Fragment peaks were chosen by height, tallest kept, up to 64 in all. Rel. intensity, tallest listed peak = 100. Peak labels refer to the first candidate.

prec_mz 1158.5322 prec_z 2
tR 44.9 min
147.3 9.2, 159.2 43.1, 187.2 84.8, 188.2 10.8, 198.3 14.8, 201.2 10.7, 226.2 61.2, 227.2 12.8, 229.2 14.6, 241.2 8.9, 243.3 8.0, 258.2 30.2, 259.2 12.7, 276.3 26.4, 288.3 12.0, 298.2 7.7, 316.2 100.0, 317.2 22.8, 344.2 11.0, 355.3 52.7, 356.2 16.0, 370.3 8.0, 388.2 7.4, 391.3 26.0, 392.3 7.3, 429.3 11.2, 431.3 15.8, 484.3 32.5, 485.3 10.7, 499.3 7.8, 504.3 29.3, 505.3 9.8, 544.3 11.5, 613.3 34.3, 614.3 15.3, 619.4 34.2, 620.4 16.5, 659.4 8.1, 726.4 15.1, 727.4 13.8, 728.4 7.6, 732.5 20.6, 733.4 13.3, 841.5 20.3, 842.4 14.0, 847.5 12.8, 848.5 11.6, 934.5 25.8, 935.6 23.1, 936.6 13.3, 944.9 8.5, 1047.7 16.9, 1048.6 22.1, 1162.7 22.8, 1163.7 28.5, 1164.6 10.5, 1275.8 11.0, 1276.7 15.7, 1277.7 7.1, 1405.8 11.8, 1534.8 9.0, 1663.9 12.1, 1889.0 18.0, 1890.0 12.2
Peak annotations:
mz,ion
147.3,y1
276.3,y2
391.3,y3
504.3,y4
619.4,y5
732.5,y6
847.5,y7
934.5,y8
1047.7,y9
1162.7,y10
1275.8,y11
187.2,b2
316.2,b3
429.3,b4
258.2,y2-H2O
298.2,b3-H2O
159.2,a2
288.3,a3
392.3,y3 isotope
505.3,y4 isotope
620.4,y5 isotope
Plausible peptides:
1. DAELPQEEEIDLSDIDLDEK 99%
PTMs: none; Elemental formula: C97H154N22O43; Monoisotopic mass: 2315.0540 Da; Mass error: -1.8 ppm; Bonds covered: 14 of 19; Taxon: Apis mellifera; Neutral mass: 2315.050 Da; Stretches of unproven order: D1-A2, P5-E9

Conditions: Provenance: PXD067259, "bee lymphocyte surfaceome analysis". The sample material stems from Apis mellifera. The sample: material: hemocytes; extract: cell-surface tryptic shaving peptides. The peptides result from digestion with trypsin. MS instrument: Orbitrap Exploris 240 | fragmentation: HCD. Low-resolution MS/MS; allow 0.5 m/z on fragment masses.